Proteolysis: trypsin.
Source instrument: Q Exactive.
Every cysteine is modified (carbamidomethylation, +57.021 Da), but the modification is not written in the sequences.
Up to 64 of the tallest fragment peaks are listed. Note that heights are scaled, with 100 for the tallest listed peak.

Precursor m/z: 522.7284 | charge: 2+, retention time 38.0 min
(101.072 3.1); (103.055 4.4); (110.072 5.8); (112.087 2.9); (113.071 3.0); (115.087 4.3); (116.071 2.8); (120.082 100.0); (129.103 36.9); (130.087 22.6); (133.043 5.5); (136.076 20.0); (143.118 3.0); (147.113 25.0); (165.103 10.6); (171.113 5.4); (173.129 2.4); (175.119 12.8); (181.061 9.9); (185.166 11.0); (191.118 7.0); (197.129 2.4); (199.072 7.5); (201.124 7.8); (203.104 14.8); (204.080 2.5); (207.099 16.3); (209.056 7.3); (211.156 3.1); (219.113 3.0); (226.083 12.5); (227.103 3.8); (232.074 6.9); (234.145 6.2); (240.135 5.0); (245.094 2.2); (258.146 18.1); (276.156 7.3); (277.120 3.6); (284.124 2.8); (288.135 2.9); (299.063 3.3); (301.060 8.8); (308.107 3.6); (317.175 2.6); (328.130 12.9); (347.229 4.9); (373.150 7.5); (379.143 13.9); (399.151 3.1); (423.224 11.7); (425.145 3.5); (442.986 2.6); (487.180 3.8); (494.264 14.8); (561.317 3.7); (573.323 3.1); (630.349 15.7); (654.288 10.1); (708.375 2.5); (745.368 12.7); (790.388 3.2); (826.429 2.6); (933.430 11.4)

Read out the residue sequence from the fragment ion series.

With m/z 522.7284 and charge 2+, the precursor has a neutral mass of 1043.442 Da.

Starting from water plus a proton (19.018), the y series reads from the C-terminus:
y1 147.113: +128.095 = K
y2 276.156: +129.043 = E
y3 423.224: +147.068 = F
y4 494.264: +71.040 = A
y5 654.288: +160.024 = C(+57.02)
Beyond the last y ion, up to the whole peptide (MH+): 390.16 = a gap, left open

The steps fix <390.16>CAFEK, where a mass stands for residues that they leave open.

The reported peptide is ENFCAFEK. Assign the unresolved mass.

390.16 Da is ENF, whose residues add up to 390.154.
Calculated mass 1043.438 Da; observed 1043.442 Da.

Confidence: secure, 99%
Fragment annotation: 120.082 -> F immonium | 129.103 -> y1-H2O | 147.113 -> y1 | 130.087 -> y1-NH3 | 258.146 -> y2-H2O | 494.264 -> y4 | 379.143 -> FCA internal | 226.083 -> b2-H2O | 423.224 -> y3 | 654.288 -> y5 | 373.150 -> b3-H2O | 276.156 -> y2 | 133.043 -> C(cam) immonium